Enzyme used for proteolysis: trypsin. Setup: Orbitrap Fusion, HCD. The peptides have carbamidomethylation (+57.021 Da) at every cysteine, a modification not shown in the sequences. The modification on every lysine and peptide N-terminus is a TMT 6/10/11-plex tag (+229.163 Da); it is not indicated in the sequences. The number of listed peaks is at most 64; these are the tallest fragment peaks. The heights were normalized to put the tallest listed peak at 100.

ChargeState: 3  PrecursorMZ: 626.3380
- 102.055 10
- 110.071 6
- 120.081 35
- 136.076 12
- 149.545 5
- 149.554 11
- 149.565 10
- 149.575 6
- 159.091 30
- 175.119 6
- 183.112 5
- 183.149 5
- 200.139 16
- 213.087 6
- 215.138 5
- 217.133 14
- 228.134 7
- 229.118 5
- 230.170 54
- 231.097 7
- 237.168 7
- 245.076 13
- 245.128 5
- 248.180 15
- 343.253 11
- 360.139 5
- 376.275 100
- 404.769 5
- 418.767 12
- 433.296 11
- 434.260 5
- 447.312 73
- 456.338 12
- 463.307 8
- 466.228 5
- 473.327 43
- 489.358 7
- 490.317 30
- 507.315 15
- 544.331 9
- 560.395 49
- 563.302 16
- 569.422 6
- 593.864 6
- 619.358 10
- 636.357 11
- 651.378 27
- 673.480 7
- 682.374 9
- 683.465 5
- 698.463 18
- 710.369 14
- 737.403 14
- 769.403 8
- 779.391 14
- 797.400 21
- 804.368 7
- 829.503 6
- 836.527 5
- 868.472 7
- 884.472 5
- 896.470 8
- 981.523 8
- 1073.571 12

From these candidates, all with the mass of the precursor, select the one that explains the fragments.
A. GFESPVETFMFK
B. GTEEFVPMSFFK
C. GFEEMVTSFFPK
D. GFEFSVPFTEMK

Best fit: D
Tally of matched b and y ions: 3 for A, 1 for B, 5 for C and 11 for D.

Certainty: 99%
Labelled peaks:
- 376.275: y1
- 507.315: y2
- 636.357: y3
- 737.403: y4
- 884.472: y5
- 981.523: y6
- 434.260: b2
- 563.302: b3
- 710.369: b4
- 797.400: b5
- 896.470: b6
- 779.391: b5-H2O
- 682.374: a4
- 769.403: a5
- 868.472: a6
- 102.055: imm(E)
- 120.081: imm(F)
- 230.170: tag ion
Likely interfering peptide: LLIEMEDWEGGK (3+, m/z 626.67): y2 433.296, b2 456.338, y3 490.317, b3 569.422, y4 619.358, b4 698.463, b5 829.503, b7 1073.571